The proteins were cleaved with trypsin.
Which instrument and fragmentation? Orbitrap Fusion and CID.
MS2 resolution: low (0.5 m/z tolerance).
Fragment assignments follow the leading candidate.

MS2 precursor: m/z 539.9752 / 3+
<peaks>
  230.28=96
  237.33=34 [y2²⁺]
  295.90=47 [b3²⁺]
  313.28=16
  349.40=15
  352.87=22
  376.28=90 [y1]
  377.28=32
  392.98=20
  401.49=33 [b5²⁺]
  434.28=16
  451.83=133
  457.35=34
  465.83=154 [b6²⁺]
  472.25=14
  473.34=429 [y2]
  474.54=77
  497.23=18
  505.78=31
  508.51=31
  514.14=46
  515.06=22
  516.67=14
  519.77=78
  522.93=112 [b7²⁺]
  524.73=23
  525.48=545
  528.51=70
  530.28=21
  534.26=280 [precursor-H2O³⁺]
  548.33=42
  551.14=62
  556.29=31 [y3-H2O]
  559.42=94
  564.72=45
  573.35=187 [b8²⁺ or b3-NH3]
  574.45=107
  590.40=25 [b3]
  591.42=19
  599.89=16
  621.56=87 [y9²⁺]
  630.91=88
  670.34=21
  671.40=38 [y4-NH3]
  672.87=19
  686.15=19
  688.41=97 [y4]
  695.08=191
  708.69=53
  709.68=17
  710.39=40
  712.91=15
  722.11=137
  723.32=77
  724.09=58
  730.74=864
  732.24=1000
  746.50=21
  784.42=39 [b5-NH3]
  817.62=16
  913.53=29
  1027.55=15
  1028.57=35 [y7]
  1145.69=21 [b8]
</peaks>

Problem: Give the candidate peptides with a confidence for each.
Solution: [TMT6plex]-FGRPNENTPK[TMT6plex]
Conf.: 0.98

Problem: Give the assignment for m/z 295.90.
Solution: It is b3²⁺ at m/z 295.90: the first 3 residues (FGR), charge 2+.